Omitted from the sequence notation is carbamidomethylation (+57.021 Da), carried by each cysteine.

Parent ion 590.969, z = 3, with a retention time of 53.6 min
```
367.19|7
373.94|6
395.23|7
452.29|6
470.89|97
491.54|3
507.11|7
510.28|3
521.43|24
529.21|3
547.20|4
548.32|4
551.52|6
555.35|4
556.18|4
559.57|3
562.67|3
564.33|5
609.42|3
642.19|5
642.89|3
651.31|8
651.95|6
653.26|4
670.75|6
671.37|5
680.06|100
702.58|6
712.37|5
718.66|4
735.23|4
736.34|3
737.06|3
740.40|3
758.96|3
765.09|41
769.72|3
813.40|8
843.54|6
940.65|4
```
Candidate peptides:
- ELGLGEMTPPHGTLYR	very high, 99%
Mods: none | Formula: C78H123N21O24S | Bonds covered: 7 of 15 | Precursor neutral mass: 1769.885 Da | Order not fixed by the main ion series: E1-L2, G3-L4, E6-M7, P10-H11, G12-R16
Peak identities:
609.42: y5
843.54: y7
470.89: y8++
521.43: y9++
651.31: y11++
680.06: y12++
765.09: y14++
395.23: b4-H2O
452.29: b5-H2O
712.37: b7-H2O
813.40: b8-H2O

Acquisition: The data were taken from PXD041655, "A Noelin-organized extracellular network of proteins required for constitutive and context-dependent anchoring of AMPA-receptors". The study's record names Mus musculus and Rattus norvegicus. The proteins underwent trypsin digestion. Fragmentation used: CID. MS2 resolution: low (0.5 m/z tolerance).